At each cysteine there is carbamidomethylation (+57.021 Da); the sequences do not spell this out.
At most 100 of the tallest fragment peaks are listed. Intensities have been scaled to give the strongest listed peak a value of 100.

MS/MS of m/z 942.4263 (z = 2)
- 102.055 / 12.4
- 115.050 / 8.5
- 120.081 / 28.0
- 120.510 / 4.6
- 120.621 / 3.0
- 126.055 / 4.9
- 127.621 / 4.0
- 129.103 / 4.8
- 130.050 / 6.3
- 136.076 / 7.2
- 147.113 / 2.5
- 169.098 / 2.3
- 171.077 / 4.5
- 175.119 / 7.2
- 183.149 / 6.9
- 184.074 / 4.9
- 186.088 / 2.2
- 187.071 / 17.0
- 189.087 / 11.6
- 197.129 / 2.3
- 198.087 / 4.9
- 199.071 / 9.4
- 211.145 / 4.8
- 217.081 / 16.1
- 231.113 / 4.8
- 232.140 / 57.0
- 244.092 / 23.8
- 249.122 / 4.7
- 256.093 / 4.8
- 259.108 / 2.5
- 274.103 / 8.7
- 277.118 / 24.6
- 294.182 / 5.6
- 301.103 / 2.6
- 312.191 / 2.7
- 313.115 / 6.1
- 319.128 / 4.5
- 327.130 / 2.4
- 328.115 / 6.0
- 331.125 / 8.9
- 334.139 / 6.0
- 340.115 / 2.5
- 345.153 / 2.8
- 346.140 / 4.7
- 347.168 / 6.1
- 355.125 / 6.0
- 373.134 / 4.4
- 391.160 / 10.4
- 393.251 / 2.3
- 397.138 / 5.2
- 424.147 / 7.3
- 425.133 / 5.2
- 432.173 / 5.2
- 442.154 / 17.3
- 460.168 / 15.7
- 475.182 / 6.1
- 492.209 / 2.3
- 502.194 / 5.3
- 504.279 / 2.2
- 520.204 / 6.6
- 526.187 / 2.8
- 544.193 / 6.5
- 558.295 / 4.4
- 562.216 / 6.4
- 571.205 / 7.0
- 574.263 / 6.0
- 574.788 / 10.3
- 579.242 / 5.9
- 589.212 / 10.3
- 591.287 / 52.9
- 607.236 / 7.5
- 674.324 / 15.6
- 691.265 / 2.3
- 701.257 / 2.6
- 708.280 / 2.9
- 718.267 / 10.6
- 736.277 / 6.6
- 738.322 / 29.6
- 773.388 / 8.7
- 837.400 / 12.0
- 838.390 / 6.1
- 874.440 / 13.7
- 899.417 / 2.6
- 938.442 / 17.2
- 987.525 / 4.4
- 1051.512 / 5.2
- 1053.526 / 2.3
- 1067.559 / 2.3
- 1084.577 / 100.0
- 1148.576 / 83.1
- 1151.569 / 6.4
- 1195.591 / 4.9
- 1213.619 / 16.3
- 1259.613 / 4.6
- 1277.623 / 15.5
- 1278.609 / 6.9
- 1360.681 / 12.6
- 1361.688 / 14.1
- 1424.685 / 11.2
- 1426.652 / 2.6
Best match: SEGGEFEPLTVM[Oxidation]PFDGR 0.99
Modified residues: oxidation on M12
Elemental formula: C82H122N20O29S
Precursor error: -1.4 ppm
Backbone bonds with an ion: 12 of 16
Source protein: Ubiquitin-like domain-containing protein (D9Q98_001628, A0A9D4TUX8)
Species: Chlorella vulgaris
Observed mass: 1882.838 Da
Residues the ladder does not order: S1-E2, P8-L9, T10-V11, P13-F14
Interpreted peaks: immonium E 102.055, int GG 115.050, immonium F 120.081, y1 175.119, int PL-CO 183.149, int EG 187.071, a2 189.087, b2-H2O 199.071, int PL 211.145, b2 217.081, y2 232.140, int EGG 244.092, int EF-CO 249.122, b3-H2O 256.093, int EF-H2O 259.108, b3 274.103, int EF 277.118, int PLT-H2O 294.182, int PLT 312.191, b4-H2O 313.115, b4 331.125, int GEF 334.139, y3 347.168, int EGGE 373.134, int GGEF 391.160, a5 432.173, b5-H2O 442.154, b5 460.168, int PLTVM[Oxidation] 558.295, y5-NH3 574.263, y10 2+ 574.788, a6 579.242, y5 591.287, b6 607.236, y6-CH4SO 674.324, a7 708.280, b7-H2O 718.267, b7 736.277, y6 738.322, y7-CH4SO 773.388, y8-CH4SO 874.440, y8 938.442, y9-CH4SO 987.525, y10-CH4SO 1084.577, y10 1148.576, y11-CH4SO 1213.619, y11-H2O 1259.613, y11 1277.623, y12-CH4SO 1360.681, y12-CH4SO 13C 1361.688, y12 1424.685

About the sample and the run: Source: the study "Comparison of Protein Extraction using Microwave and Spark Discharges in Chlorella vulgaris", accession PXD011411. The sample was obtained from Chlorella vulgaris. Conditions of this sample: material: whole cells; treatment: spark discharge; extract: pellet; time: directly processed. Proteolytic enzyme: trypsin. Measured on Q Exactive (HCD).